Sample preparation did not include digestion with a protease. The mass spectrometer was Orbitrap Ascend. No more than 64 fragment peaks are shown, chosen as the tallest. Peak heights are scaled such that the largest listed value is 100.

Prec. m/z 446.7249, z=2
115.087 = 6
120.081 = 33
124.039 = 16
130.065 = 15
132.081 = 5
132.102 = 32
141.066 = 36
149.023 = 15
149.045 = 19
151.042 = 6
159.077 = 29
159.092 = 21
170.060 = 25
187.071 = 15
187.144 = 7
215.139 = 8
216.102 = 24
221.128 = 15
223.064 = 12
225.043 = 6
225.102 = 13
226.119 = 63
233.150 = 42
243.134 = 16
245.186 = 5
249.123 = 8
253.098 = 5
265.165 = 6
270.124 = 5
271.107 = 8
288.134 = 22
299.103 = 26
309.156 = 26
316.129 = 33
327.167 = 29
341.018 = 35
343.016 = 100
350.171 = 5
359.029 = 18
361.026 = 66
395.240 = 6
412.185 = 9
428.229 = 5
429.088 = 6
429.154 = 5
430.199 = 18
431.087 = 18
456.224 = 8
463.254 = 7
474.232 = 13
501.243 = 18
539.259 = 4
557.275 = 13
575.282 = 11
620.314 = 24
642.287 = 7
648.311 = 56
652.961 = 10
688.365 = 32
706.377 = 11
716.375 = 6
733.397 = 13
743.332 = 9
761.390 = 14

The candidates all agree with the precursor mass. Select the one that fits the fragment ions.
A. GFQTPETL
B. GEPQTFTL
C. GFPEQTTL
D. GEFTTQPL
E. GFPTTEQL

Answer: B (GEPQTFTL). Count the b and y ions that match: 3 for A, 5 for B, 3 for C, 3 for D and 2 for E.

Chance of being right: 0.95
Peak labels:
120.081 → imm(F)
132.102 → y1
159.077 → a2
187.071 → b2
215.139 → y2-H2O
233.150 → y2
412.185 → b4
463.254 → y4-H2O
642.287 → b6-H2O
688.365 → y6-H2O
706.377 → y6
743.332 → b7-H2O